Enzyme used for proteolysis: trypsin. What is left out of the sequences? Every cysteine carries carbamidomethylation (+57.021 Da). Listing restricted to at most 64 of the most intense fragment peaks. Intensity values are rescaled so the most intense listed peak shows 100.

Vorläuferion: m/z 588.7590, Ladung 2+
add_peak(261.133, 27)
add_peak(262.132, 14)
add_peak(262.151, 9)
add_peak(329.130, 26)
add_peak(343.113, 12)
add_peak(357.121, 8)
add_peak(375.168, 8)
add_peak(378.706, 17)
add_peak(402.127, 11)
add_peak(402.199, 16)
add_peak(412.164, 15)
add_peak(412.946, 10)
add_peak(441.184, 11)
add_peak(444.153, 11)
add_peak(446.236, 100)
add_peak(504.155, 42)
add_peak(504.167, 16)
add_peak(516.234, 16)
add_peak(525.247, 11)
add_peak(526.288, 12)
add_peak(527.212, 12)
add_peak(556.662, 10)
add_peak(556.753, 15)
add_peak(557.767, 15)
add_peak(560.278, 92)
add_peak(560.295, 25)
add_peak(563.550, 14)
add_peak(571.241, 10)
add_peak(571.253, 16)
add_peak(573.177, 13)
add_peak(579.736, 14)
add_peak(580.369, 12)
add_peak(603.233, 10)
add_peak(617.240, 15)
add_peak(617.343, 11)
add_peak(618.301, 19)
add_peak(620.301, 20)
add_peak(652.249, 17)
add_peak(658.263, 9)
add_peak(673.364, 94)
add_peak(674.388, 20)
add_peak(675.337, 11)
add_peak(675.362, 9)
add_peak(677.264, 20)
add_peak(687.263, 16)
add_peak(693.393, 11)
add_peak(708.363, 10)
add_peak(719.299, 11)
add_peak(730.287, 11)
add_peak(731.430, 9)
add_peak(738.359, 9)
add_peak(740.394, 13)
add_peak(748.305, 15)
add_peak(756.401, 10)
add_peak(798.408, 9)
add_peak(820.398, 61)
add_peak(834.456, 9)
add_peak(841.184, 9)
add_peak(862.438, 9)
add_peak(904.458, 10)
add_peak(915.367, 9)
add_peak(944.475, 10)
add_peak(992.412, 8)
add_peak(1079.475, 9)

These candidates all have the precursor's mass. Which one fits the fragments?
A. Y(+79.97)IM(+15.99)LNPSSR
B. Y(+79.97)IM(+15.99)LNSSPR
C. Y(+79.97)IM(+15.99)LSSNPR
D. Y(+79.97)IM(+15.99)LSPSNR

Answer: A

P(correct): 0.99
Fragment assignments:
  262.151 y2
  446.236 y4
  560.278 y5
  673.364 y6
  820.398 y7
  357.121 b2
  504.155 b3
  617.240 b4
  915.367 b7
  756.401 y7-CH4SO
  375.168 int. M(+15.99)LN